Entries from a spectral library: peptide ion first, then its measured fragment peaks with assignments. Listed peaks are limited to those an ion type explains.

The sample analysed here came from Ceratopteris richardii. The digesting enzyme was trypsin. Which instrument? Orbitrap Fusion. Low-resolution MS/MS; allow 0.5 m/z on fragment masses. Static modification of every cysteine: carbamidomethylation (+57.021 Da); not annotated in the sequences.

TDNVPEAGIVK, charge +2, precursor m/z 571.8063
217.06 7 b2
331.09 8 b3
402.20 15 a4
413.24 3 b4-NH3
430.07 42 b4
431.08 12 b4 13C
527.10 8 b5
562.89 36 precursor-H2O++
713.35 100 y7
714.38 58 y7 13C
812.47 4 y8
897.39 5 b9
ID confidence: 0.99

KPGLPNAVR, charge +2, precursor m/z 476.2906
175.11 2 y1
208.99 2 b2-NH3
226.22 4 b2
265.14 2 b3-H2O
345.16 3 y3
396.25 7 b4
412.36 41 y8++
459.06 21 y4
466.93 100 precursor-H2O++
556.27 20 y5
557.34 6 y5 13C
678.42 3 b7
726.34 17 y7
727.32 8 y7 13C
823.51 34 y8
824.41 11 y8 13C
ID confidence: 0.99

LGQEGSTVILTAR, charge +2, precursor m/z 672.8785
299.19 10 b3
347.19 19 y3
411.32 6 b4-NH3
428.22 12 b4
460.27 37 y4
485.24 9 b5
572.17 6 b6
573.37 50 y5
574.36 14 y5 13C
587.77 10 y11++
616.23 9 y12++
655.40 45 y6-NH3 or b7-H2O
663.98 100 precursor-H2O++
754.40 12 b8-H2O
772.23 12 b8
773.47 25 y7
774.53 9 y7 13C
860.50 21 y8
861.41 7 y8 13C
867.42 7 b9-H2O
885.45 20 b9
886.42 9 b9 13C
899.52 6 y9-H2O
917.50 68 y9
918.57 27 y9 13C
980.59 6 b10-H2O
998.52 16 b10
1046.60 42 y10
1047.47 12 y10 13C
1081.66 6 b11-H2O
1099.65 7 b11
ID confidence: 0.99

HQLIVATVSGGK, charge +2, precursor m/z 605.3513
249.06 13 b2-NH3
266.08 29 b2
348.15 9 y4
361.21 14 b3-H2O
379.18 10 b3
464.19 7 a4
492.32 16 b4
527.97 35 y11-H2O++
548.30 10 y6
549.34 4 y6 13C
596.44 69 precursor-H2O++
619.25 14 y7
620.22 4 y7 13C
718.41 31 y8
831.47 35 y9
832.48 14 y9 13C
944.56 100 y10
1072.59 35 y11
1073.63 12 y11 13C
ID confidence: 0.99

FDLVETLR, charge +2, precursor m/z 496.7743
235.18 10 a2
263.11 32 b2
288.20 9 y2
365.78 10 y6++
376.12 29 b3
377.20 5 b3 13C
389.30 25 y3
390.27 5 y3 13C
457.30 10 b4-H2O
475.28 42 b4
476.33 8 b4 13C
487.50 55 precursor-H2O++
518.28 100 y4
519.26 17 y4 13C
617.43 57 y5
618.38 19 y5 13C
687.29 5 b6-H2O
730.39 58 y6
845.42 9 y7
ID confidence: 0.99

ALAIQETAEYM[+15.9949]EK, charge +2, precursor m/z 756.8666
341.28 15 a4
369.12 16 b4
497.21 16 b5
586.28 37 y4
629.33 41 y10++
747.59 100 precursor-H2O++
786.33 26 y6
927.37 26 b9
1016.48 37 y8
1144.46 38 y9
1257.43 13 y10
ID confidence: 0.99